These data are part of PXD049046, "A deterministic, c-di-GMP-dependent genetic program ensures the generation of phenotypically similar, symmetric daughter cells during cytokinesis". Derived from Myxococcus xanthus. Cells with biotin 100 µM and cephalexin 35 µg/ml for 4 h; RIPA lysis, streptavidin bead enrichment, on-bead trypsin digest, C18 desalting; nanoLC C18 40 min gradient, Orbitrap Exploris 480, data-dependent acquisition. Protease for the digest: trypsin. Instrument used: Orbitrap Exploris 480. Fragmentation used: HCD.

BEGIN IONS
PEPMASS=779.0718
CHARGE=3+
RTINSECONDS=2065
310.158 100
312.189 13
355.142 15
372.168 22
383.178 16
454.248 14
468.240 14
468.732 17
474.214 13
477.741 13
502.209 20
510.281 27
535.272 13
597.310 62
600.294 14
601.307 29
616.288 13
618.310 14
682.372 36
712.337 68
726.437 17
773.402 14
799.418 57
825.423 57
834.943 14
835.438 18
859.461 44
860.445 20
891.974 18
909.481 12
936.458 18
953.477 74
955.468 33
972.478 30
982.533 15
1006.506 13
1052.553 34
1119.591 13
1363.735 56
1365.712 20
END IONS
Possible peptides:
- QGWFVK(bio)PTLVQLDSPTHR [highly likely, 90%]
Elemental formula: C107H163N29O28S; Monoisotopic mass: 2334.1943 Da; Mass error: -0.3 ppm; Matched intensity: 64%; Bond coverage: 10 of 17; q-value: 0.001
Fragment annotation: 953.48 y8; 712.34 y6; 597.31 y5; 825.42 y7; 1363.74 y12; 859.46 y13++; 682.37 y12++; 1052.55 y9; 972.48 b6; 510.28 y4; 372.17 b3; 502.21 b4-NH3; 1365.71 b10-NH3; 936.46 y8-NH3; 468.73 y8-NH3++; 982.53 y15++; 355.14 b3-NH3; 773.40 p-NH3+++; 618.31 b5; 468.24 y8-H2O++; 600.29 b5-H2O; 454.25 internal VK(bio); 477.74 b6-H2O++; 535.27 b7++